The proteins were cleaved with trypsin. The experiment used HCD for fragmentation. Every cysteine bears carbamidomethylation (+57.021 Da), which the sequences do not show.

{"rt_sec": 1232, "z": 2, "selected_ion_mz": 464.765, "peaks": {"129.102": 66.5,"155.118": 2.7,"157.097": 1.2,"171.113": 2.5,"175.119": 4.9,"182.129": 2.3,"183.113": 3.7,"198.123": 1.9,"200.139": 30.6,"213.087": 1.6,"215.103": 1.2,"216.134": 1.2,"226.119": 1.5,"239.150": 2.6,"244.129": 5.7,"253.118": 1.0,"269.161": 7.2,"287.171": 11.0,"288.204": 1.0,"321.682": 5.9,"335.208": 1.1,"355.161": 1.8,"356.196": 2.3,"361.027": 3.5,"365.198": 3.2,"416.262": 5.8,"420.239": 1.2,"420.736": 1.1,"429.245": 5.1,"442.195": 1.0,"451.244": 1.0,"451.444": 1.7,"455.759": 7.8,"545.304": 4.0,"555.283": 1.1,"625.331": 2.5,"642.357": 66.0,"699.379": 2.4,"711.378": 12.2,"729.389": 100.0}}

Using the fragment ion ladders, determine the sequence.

The neutral mass calculated from the precursor m/z 464.765 and charge 2+ is 927.515 Da.

Reading from the C-terminal end, the y series starts at water plus a proton (19.018):
y1 175.119: +156.101 = R
y2 288.204: +113.085 = L/I
y3 416.262: +128.058 = Q
y4 545.304: +129.042 = E
y5 642.357: +97.053 = P
y6 729.389: +87.032 = S
Delta (MH+ - last y): 199.13 = tentatively A + K, order unknown

b series, N-terminal end first, starting from the mass of a proton (1.007):
b2 200.139: +199.132 = tentatively A + K, order unknown
b3 287.171: +87.032 = S

The steps fix [199.132]SPEQLR, where a mass stands for residues that they leave open. I and L are not distinguished.

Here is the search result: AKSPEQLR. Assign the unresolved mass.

AK weighs 199.132, for the gap of 199.132.
Whole peptide: calculated 927.514 Da, measured 927.515.

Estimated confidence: 99%
Peak annotations: 175.12 -> y_1; 288.20 -> y_2; 416.26 -> y_3; 545.30 -> y_4; 642.36 -> y_5; 321.68 -> y_5^2+; 729.39 -> y_6; 365.20 -> y_6^2+; 429.25 -> y_7^2+; 200.14 -> b_2; 287.17 -> b_3; 625.33 -> y_5-17; 711.38 -> y_6-18; 356.20 -> y_6-18^2+; 420.24 -> y_7-18^2+; 420.74 -> y_7-17^2+; 182.13 -> b_2-18; 183.11 -> b_2-17; 269.16 -> b_3-18; 455.76 -> parent-18^2+; 198.12 -> int. KS-18; 216.13 -> int. KS; 355.16 -> int. PEQ; 442.20 -> int. SPEQ